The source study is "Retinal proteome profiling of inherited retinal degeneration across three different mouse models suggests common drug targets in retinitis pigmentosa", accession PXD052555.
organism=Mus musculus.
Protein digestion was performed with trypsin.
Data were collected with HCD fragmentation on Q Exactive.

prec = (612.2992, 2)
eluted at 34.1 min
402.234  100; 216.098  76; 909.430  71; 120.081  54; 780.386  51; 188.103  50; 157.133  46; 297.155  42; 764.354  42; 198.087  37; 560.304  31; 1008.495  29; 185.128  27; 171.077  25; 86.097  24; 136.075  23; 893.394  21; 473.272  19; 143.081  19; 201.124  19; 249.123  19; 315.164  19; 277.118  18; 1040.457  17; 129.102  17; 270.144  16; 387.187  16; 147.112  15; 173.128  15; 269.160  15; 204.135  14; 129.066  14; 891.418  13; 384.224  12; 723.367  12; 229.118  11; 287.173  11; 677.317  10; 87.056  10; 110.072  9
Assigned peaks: 147.112 = y(1), 204.135 = y(2), 402.234 = y(4), 473.272 = y(5), 560.304 = y(6), 723.367 = y(7), 780.386 = y(8), 909.430 = y(9), 1008.495 = y(10), 216.098 = b(2), 315.164 = b(3), 129.102 = y(1)-H2O, 384.224 = y(4)-H2O, 891.418 = y(9)-H2O, 198.087 = b(2)-H2O, 297.155 = b(3)-H2O, 87.056 = a(1), 188.103 = a(2), 287.173 = a(3), 173.128 = TV-CO internal, 201.124 = TV internal, 229.118 = VE internal, 270.144 = APT internal, 387.187 = TVEG internal, 136.075 = immonium Y
Plausible peptides: {"NTVEGYSAPTGK": "high"}
PTMs: none | Molecular formula: C52H82N14O20 | Theoretical neutral mass: 1222.5830 Da | Explained intensity: 67% | Cleavages seen: 9 of 11 | From protein: 5,6-dihydroxyindole-2-carboxylic acid oxidase (Tyrp1, P07147) | Protein positions: 357-368 | Measured neutral mass: 1222.584 Da | Residues whose order the peaks leave open: N1-T2, P9-T10